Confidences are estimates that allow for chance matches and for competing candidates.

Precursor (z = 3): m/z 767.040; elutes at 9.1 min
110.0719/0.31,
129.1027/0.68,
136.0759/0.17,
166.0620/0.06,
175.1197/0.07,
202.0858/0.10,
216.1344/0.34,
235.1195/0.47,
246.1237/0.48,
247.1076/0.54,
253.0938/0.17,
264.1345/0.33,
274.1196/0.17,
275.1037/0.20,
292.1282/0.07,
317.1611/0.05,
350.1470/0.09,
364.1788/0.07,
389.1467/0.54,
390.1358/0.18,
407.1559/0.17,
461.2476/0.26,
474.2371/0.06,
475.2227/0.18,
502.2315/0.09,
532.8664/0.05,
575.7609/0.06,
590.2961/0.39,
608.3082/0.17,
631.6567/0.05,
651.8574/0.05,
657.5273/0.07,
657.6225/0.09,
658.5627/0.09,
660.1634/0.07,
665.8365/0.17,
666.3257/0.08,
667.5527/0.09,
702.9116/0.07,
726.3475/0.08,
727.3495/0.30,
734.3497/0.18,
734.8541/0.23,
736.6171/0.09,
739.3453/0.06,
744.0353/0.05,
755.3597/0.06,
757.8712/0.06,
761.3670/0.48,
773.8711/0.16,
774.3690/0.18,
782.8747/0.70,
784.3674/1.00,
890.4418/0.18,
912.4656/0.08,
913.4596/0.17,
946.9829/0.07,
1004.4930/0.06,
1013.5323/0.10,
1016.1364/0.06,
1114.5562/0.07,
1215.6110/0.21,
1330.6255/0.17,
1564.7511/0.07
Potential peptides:
  QYDISKPHDTTTKGHETQGR (confident)
Chemical formula: C96H151N31O35; Calculated mass: 2298.0989 Da; Protein: Oleosin 21.2 kDa (At5g40420, Q39165); Residues: 176-195; Protein's organism: Arabidopsis thaliana; Precursor neutral mass: 2298.098 Da
Peak labels: imm H 110.0719; imm Y 136.0759; y1 175.1197; int. SK 216.1344; int. PH 235.1195; int. HD 253.0938; a2 264.1345; b2-H2O 274.1196; b2-NH3 275.1037; b2 292.1282; int. PHD 350.1470; y6^2 364.1788; b3-H2O 389.1467; b3-NH3 390.1358; b3 407.1559; y4 461.2476; b4-H2O 502.2315; y5 590.2961; y11^2 608.3082; y17^3 631.6567; y6 727.3495; y13^2 734.3497; y13^2 iso1 734.8541; parent-NH3^3 761.3670; y14-H2O^2 773.8711; y14-NH3^2 774.3690; y14^2 782.8747; y7 784.3674; y16^2 890.4418; y8 912.4656; y17^2 946.9829; y18^2 1004.4930; y10 1114.5562; y11 1215.6110; y12 1330.6255; y14 1564.7511

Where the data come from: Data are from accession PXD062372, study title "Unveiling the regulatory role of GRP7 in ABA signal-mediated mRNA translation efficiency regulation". The sample was obtained from Arabidopsis thaliana. Recorded for this sample: material: seedlings, 3 days old; strain: Col-0; genotype: wild type (no FLAG tag); extract: anti-FLAG immunoprecipitate; method: in-gel digest, nanoLC-MS/MS Q Exactive. The sample was digested using trypsin. For these spectra the fragmentation method was HCD.